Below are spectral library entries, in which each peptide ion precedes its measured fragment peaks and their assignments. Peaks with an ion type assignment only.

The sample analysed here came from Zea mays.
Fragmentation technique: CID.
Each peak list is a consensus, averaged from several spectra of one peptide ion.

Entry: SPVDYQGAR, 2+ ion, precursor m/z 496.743
246.154 <46> (y2)
284.157 <38> (b3)
303.176 <77> (y3)
312.150 <39> (PVD internal)
399.182 <96> (b4)
414.201 <35> (y4-NH3)
431.228 <131> (y4)
453.221 <237> (y8 2+)
487.728 <34> (prec-H2O 2+)
594.293 <432> (y5)
603.279 <29> (PVDYQ internal)
660.291 <26> (PVDYQG internal)
691.304 <28> (y6-H2O)
692.296 <44> (y6-NH3)
709.319 <999> (y6)
790.380 <20> (y7-H2O)
791.360 <43> (y7-NH3)
808.385 <717> (y7)
818.369 <59> (b8)
905.437 <68> (y8)
Probability correct: 99%

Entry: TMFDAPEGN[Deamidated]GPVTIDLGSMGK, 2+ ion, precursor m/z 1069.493
479.221 <352> (y5)
495.183 <322> (b4)
538.226 <235> (a5)
548.209 <380> (b5-H2O)
566.219 <999> (b5)
592.303 <231> (y6)
707.331 <615> (y7)
786.871 <903> (y16 2+)
792.313 <205> (b7)
820.412 <254> (y8)
822.392 <383> (y17 2+)
849.332 <185> (b8)
879.902 <145> (y18 2+)
921.455 <427> (y9)
953.437 <340> (y19 2+)
964.361 <210> (b9)
1060.473 <213> (prec-H2O 2+)
1117.581 <149> (y11)
1174.597 <205> (y12)
1217.504 <147> (b12)
1289.629 <106> (y13)
1572.741 <181> (y16)
1573.746 <208> (y16 isotope)
Probability correct: 99%

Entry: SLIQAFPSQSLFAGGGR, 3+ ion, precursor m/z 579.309
289.154 <209> (y3)
314.200 <145> (b3)
346.174 <637> (y4)
400.172 <412> (y5-NH3)
417.213 <534> (y5)
442.253 <443> (b4)
513.296 <353> (b5)
530.252 <359> (y11-NH3 2+)
538.774 <368> (y11 2+)
547.245 <142> (y6-NH3)
564.281 <999> (y6)
642.352 <151> (b6-H2O)
677.361 <351> (y7)
764.398 <376> (y8)
844.440 <95> (b8)
892.450 <150> (y9)
979.492 <241> (y10)
1041.524 <138> (b10-H2O)
1059.518 <250> (b10)
1076.539 <133> (y11)
1172.607 <117> (b11)
Probability correct: 99%

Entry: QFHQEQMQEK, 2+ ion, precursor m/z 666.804
404.208 <70> (y3)
413.176 <62> (b3)
520.225 <89> (b8-H2O 2+)
524.214 <46> (b4-NH3)
529.234 <134> (b8 2+)
529.727 <164> (b8 2+ isotope)
535.245 <104> (y4)
541.244 <58> (b4)
584.742 <63> (b9-H2O 2+)
602.773 <156> (y9 2+)
603.267 <53> (y9 2+ isotope)
657.784 <344> (prec-H2O 2+)
658.280 <999> (prec-NH3 2+)
670.286 <68> (b5)
774.334 <28> (y6-H2O)
792.357 <139> (y6)
903.376 <83> (y7-NH3)
912.354 <70> (b7-NH3)
920.398 <106> (y7)
921.413 <86> (y7 isotope)
929.384 <97> (b7)
1039.450 <31> (b8-H2O)
Probability correct: 99%